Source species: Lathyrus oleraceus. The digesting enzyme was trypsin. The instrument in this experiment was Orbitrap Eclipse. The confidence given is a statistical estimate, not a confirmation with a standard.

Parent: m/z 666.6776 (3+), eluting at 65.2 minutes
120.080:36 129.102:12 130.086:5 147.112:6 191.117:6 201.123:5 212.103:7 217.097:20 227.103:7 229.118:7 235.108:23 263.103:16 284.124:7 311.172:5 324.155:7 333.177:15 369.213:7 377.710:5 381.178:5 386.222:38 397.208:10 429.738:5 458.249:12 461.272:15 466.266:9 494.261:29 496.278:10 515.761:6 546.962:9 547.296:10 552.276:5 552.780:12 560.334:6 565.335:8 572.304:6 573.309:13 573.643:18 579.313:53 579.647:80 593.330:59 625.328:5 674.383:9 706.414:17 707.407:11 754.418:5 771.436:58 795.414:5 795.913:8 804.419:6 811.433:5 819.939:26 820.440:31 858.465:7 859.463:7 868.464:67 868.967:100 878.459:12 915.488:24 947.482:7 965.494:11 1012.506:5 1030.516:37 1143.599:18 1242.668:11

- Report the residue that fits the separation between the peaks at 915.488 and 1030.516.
  The peaks are 115.028 apart, matching aspartate (D) with residue mass 115.027.

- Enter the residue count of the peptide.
  The peptide has 19 residues.

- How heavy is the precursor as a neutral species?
  1997.011 Da, obtained as 3 × (m/z − 1.00728).

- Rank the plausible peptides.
  FDPPEGIVIDGSPNVKGEK [99%]

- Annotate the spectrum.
  imm F 120.080
y(1)-H2O 129.102
y(1)-NH3 130.086
y(1) 147.112
internal ID-CO 201.123
internal PN 212.103
internal PE 227.103
internal ID 229.118
a(2) 235.108
b(2) 263.103
internal PEG 284.124
internal PNV 311.172
internal PPE 324.155
y(3) 333.177
y(7)-NH3++ 377.710
internal PPEG 381.178
y(7)++ 386.222
internal PEGI 397.208
y(8)++ 429.738
y(9)++ 458.249
y(4) 461.272
internal PPEGI 494.261
internal PEGIV 496.278
y(10)++ 515.761
y(16)+++ 546.962
y(16)+++ isotope 547.296
y(11)++ 572.304
y(17)+++ 579.313
y(17)+++ isotope 579.647
internal PPEGIV 593.330
internal PNVKGE 625.328
y(6) 674.383
y(7) 771.436
y(16)++ 819.939
y(16)++ isotope 820.440
y(8) 858.465
y(17)-H2O++ 859.463
y(17)++ 868.464
y(17)++ isotope 868.967
y(9) 915.488
y(10)-H2O 1012.506
y(10) 1030.516
y(11) 1143.599
y(12) 1242.668